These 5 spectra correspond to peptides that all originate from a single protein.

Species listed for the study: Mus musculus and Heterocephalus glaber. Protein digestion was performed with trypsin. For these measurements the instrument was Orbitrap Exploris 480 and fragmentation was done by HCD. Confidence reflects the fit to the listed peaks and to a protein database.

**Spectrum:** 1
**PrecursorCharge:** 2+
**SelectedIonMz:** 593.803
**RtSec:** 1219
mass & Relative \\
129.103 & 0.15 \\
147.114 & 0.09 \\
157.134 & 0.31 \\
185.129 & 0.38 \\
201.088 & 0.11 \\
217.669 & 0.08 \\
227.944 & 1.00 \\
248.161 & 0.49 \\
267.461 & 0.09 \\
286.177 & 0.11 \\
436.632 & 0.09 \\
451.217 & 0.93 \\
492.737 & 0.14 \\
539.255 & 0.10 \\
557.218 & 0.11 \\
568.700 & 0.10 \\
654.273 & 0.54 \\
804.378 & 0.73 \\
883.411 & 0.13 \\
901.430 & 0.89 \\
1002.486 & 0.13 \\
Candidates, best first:
1. ALTPPDQTDTK, very high, 99%
Peak assignments: 129.103 (y1-H2O), 147.114 (y1), 157.134 (a2), 185.129 (b2), 248.161 (y2), 286.177 (b3), 451.217 (y8(2+)), 492.737 (y9-H2O(2+)), 654.273 (internal PPDQTD), 804.378 (y7), 883.411 (y8-H2O), 901.430 (y8), 1002.486 (y9)

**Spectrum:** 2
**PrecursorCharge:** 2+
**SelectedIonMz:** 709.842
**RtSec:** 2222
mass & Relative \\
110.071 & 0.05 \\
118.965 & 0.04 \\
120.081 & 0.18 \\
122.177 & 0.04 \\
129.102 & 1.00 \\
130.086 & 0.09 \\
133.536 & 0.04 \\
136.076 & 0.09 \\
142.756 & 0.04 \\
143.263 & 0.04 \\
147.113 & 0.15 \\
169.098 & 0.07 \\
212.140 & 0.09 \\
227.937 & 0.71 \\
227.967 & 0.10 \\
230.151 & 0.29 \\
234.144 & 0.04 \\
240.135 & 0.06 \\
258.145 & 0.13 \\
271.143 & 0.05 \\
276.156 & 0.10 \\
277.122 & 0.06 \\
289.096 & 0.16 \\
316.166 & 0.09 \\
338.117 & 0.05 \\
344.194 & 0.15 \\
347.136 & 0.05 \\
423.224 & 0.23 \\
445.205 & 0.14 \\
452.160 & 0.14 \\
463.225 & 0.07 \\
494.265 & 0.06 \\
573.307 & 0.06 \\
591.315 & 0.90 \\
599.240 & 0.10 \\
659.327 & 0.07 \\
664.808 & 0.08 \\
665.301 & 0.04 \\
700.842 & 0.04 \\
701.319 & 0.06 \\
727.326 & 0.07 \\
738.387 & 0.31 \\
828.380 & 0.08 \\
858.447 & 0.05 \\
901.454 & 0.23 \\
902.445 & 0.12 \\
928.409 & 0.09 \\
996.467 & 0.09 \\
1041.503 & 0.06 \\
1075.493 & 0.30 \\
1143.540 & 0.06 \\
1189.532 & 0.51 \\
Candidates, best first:
1. TKNC[Propionamide]YFPAFEK, high, 90%
Peak assignments: 120.081 (F immonium), 129.102 (y1-H2O), 130.086 (y1-NH3), 136.076 (Y immonium), 147.113 (y1), 169.098 (internal PA), 212.140 (b2-H2O), 230.151 (b2), 258.145 (y2-H2O), 276.156 (y2), 277.122 (internal FE), 289.096 (internal NC[Propionamide]), 316.166 (internal FPA), 338.117 (internal C[Propionamide]Y), 344.194 (b3), 423.224 (y3), 452.160 (internal NC[Propionamide]Y), 494.265 (y4), 573.307 (y5-H2O), 591.315 (y5), 659.327 (y10(2+)), 700.842 (p-H2O(2+)), 701.319 (p-NH3(2+)), 738.387 (y6), 828.380 (b6), 901.454 (y7), 996.467 (b8), 1075.493 (y8), 1143.540 (b9), 1189.532 (y9)

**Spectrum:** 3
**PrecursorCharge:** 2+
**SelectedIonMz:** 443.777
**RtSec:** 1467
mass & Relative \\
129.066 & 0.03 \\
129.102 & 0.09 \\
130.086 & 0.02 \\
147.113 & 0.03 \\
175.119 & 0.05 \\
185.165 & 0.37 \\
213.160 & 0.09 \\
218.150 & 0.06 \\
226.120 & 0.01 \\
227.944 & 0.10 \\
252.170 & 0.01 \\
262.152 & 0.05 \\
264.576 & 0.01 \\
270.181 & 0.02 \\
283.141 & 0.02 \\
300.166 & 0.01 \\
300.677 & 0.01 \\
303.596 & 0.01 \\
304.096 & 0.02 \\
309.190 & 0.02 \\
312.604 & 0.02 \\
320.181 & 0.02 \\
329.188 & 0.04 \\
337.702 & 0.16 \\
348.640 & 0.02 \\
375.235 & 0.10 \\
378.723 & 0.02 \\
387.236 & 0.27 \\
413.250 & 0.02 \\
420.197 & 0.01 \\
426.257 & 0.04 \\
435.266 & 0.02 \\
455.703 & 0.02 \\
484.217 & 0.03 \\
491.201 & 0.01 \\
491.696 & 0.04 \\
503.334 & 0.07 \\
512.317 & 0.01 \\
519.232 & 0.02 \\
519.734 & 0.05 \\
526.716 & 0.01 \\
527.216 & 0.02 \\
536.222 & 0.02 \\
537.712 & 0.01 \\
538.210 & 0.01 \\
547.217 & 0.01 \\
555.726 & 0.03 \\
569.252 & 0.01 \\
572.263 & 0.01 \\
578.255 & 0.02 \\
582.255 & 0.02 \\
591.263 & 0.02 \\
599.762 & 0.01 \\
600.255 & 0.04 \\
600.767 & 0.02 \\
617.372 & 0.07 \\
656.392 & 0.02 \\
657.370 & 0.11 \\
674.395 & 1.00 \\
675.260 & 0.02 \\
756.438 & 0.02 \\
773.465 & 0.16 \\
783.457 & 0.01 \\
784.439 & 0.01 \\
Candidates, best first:
1. LVGNKLSR, very high, 99%
Peak assignments: 175.119 (y1), 185.165 (a2), 213.160 (b2), 252.170 (y4(2+)), 262.152 (y2), 270.181 (b3), 300.166 (internal GNK), 300.677 (y5-NH3(2+)), 309.190 (y5(2+)), 329.188 (y6-NH3(2+)), 337.702 (y6(2+)), 375.235 (y3), 378.723 (y7-NH3(2+)), 387.236 (y7(2+)), 413.250 (internal GNKL), 435.266 (p-NH3(2+)), 503.334 (y4), 512.317 (b5), 617.372 (y5), 656.392 (y6-H2O), 657.370 (y6-NH3), 674.395 (y6), 756.438 (y7-NH3), 773.465 (y7)

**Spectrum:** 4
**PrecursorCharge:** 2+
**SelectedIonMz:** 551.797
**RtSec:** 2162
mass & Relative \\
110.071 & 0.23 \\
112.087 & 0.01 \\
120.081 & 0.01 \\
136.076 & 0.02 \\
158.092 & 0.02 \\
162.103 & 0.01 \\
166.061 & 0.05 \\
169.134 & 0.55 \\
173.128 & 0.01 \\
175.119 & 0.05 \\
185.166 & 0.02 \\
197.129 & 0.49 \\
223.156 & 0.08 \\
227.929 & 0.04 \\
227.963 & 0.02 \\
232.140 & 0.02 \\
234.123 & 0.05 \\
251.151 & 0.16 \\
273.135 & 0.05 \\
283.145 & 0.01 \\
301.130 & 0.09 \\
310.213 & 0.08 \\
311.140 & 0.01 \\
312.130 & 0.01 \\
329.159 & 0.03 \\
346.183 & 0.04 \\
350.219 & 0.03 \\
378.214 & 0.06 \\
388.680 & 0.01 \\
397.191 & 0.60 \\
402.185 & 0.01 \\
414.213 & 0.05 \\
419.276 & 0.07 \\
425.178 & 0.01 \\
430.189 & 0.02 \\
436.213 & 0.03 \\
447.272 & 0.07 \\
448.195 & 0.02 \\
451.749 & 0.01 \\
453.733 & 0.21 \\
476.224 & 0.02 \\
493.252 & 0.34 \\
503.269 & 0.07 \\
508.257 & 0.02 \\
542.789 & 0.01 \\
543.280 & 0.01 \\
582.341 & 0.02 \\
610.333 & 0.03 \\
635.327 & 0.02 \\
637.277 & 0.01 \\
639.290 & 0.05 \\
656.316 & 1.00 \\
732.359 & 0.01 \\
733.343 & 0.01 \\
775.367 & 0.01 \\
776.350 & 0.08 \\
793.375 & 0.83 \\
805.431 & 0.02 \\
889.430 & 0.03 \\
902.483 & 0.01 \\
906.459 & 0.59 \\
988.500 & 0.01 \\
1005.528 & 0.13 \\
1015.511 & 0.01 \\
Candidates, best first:
1. PVLHYFNGR, very high, 99%
Peak assignments: 110.071 (H immonium), 112.087 (R-NH3 immonium), 120.081 (F immonium), 136.076 (Y immonium), 158.092 (y1-NH3), 169.134 (a2), 175.119 (y1), 197.129 (b2), 223.156 (internal LH-CO), 232.140 (y2), 251.151 (internal LH), 273.135 (internal HY-CO), 283.145 (internal YF-CO), 301.130 (internal HY), 310.213 (b3), 311.140 (internal YF), 329.159 (y3-NH3), 346.183 (y3), 350.219 (internal VLH), 388.680 (y6-NH3(2+)), 397.191 (y6(2+)), 414.213 (internal LHY), 419.276 (a4), 447.272 (b4), 448.195 (internal HYF), 453.733 (y7(2+)), 476.224 (y4-NH3), 493.252 (y4), 503.269 (y8(2+)), 542.789 (p-H2O(2+)), 543.280 (p-NH3(2+)), 582.341 (a5), 610.333 (b5), 639.290 (y5-NH3), 656.316 (y5), 776.350 (y6-NH3), 793.375 (y6), 889.430 (y7-NH3), 906.459 (y7), 988.500 (y8-NH3), 1005.528 (y8)

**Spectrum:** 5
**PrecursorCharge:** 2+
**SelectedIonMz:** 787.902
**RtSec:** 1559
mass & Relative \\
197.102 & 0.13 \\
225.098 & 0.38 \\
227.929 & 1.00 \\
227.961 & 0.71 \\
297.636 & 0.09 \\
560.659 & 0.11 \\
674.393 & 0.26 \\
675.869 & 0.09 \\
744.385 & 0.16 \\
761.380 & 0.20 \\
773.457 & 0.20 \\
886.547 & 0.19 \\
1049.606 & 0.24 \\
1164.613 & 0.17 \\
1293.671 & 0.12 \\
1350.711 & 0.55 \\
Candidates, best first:
1. SHGQ[Deamidated]DYLVGNKLSR, very high, 98%
Peak assignments: 197.102 (a2), 225.098 (b2), 674.393 (y6), 744.385 (y13(2+)), 773.457 (y7), 886.547 (y8), 1049.606 (y9), 1293.671 (y11), 1350.711 (y12)

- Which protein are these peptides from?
  Glutathione S-transferase (LOC101714852, G5BC72, Heterocephalus glaber).

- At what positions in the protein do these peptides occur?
  PVLHYFNGR (5-13), ALTPPDQTDTK (110-120), TKNCYFPAFEK (128-138), SHGQDYLVGNKLSR (142-155), LVGNKLSR (148-155).

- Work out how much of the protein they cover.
  45 out of 222 residues (20%).